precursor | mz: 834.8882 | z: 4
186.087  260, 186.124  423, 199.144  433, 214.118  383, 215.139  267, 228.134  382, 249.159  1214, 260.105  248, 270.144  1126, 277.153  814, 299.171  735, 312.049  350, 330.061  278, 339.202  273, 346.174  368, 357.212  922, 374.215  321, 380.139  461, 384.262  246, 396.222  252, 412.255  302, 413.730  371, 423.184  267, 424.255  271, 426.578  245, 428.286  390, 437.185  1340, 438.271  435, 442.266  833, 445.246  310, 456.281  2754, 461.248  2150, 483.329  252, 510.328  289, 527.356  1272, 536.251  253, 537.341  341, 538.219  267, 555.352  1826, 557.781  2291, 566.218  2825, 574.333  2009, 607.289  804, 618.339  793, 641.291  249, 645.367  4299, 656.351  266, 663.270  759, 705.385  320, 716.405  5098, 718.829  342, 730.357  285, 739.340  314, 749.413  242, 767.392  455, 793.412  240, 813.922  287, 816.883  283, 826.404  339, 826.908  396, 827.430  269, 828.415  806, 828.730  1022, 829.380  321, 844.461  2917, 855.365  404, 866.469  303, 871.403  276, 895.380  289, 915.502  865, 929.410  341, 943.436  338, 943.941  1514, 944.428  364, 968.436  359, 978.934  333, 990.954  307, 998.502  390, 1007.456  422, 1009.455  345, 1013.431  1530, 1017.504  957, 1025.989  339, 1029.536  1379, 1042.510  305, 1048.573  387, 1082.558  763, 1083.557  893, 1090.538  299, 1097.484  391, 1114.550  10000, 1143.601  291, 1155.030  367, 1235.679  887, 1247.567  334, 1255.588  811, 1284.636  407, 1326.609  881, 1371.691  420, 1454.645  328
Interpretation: IYC[Carbamidomethyl]VAC[Carbamidomethyl]QELDSDVDKDNPALNAQAALSQAR selected as M+1
ID confidence: 65%
Other contenders: IYC[Carbamidomethyl]VAC[Carbamidomethyl]QELDSDVDKDNPALN[Deamidated]AQAALSQAR 20%
Deamidation and a 13C precursor both add about 1 Da.
Protein: Protein ZNRD2 (ZNRD2, O60232); Observed mass: 3335.524 Da (M+1 peak)
Annotation for the first candidate:
y3 374.22
y4 461.25
y5 574.33
y6 645.37
y7 716.41
y8 844.46
y9 915.50
y10 1029.54
y20++ 1042.51
b2 277.15
b3 437.19
b4 536.25
b5 607.29
b7 895.38
b17++ 1013.43
b19++ 1097.48
y8-NH3 827.43
y8-H2O++ 413.73
a2 249.16
internal-ALN 299.17
internal-NPAL 396.22

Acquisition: Origin (species): Homo sapiens. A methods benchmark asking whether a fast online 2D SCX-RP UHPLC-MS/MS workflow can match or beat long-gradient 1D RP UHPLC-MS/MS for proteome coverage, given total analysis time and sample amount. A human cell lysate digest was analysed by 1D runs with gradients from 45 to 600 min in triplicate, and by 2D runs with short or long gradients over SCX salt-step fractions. Sample details: material: cell lysate tryptic digest; method: 1D RP UHPLC-MS/MS, 180 min gradient. Protein cleavage by trypsin. Tandem mass spectra were obtained by HCD.